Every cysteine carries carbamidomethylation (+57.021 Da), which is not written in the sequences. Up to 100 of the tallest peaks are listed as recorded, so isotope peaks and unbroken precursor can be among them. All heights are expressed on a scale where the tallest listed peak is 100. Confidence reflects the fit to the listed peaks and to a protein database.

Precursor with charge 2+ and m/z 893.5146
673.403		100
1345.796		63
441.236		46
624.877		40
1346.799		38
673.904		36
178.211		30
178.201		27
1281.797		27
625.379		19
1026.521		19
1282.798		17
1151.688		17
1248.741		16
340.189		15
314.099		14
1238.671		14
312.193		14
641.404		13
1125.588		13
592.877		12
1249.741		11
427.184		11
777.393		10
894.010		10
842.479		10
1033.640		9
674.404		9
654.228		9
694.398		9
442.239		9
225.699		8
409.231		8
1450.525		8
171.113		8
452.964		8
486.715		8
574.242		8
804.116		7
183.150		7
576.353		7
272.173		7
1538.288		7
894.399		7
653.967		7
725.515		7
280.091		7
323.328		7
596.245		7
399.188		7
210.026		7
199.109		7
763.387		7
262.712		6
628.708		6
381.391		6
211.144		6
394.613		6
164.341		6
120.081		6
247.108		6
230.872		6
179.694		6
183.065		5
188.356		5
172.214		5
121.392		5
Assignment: TPLEPPPIVVVVM(+15.99)GPPK - 0.90
Molecular formula: C84H140N18O22S
Theoretical neutral mass: 1785.0110 Da
Precursor error: +2.0 ppm
Explained intensity: 59%
Cleavages seen: 6 of 16
Organism: Homo sapiens
Ion assignments: 673.403 y13++; 1345.796 y13; 441.236 b4; 624.877 y12++; 1346.799 y13 isotope; 673.904 y13++ isotope; 1281.797 y13-CH4SO; 625.379 y12++ isotope; 1282.798 y13-CH4SO isotope; 1151.688 y11; 1248.741 y12; 340.189 int(PLE); 312.193 b3; 641.404 y13-CH4SO++; 592.877 y12-CH4SO++; 1249.741 y12 isotope; 842.479 y8; 674.404 y13++ 2nd isotope; 442.239 b4 isotope; 171.113 a2; 183.150 int(PL-CO); 576.353 y11++; 199.109 b2; 211.144 int(PL)

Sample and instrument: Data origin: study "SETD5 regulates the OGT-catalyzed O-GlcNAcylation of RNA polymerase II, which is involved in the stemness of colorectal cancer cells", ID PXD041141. The biological material was derived from Homo sapiens. The study asks how SETD5 drives stemness of colorectal cancer cells and whether it mediates OGT-catalyzed O-GlcNAcylation of RNA polymerase II. For mass spectrometry, Flag-tagged SETD5 was expressed in HEK293T cells together with OGT under OGA inhibitor (Thiamet-G) treatment, immunoprecipitated, and gel-digested to map its O-GlcNAcylation sites. Sample details: material: cells; genotype: overexpression of Flag-tagged SETD5 and OGT; treatment: Thiamet-G (OGA inhibitor); extract: anti-FLAG immunoprecipitation, SETD5 gel band in-gel tryptic digest. Protein digestion was performed with trypsin. Peptides were fragmented with HCD and the spectra were recorded on Orbitrap Fusion Lumos.